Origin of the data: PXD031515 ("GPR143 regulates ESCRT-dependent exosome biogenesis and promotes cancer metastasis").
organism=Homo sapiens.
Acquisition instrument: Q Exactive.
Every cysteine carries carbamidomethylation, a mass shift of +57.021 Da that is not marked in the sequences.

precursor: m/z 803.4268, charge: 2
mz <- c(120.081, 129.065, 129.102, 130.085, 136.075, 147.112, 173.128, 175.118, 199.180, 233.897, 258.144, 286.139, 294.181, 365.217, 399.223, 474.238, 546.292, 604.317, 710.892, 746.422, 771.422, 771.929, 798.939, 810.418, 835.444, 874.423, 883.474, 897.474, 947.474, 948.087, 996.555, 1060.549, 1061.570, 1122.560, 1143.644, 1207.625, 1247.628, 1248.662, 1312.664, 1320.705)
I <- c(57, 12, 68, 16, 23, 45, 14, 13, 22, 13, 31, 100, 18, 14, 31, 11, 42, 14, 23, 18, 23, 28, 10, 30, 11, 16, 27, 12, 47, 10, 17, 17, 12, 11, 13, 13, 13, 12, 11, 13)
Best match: ADVLFIHGLM(+15.99)GAAFK
Estimated confidence: near certain
Precursor mass error: +0.3 ppm
From protein: Protein SERAC1 (SERAC1, Q96JX3)
Organism: Homo sapiens
Precursor neutral mass: 1604.839 Da
Fragment matches: 120.081 is imm F, 129.065 is GA internal, 129.102 is y1-18, 130.085 is y1-17, 147.112 is y1, 258.144 is a3, 286.139 is b3, 294.181 is y2, 365.217 is y3, 399.223 is b4, 474.238 is y9(2+), 546.292 is b5, 604.317 is y11(2+), 746.422 is y8-64, 771.422 is precursor-64(2+), 771.929 is precursor-64(2+)+i, 810.418 is y8, 835.444 is b8-18, 883.474 is y9-64, 947.474 is y9, 996.555 is y10-64, 1060.549 is y10, 1061.570 is y10+i, 1207.625 is y11, 1248.662 is b13-64, 1312.664 is b13, 1320.705 is y12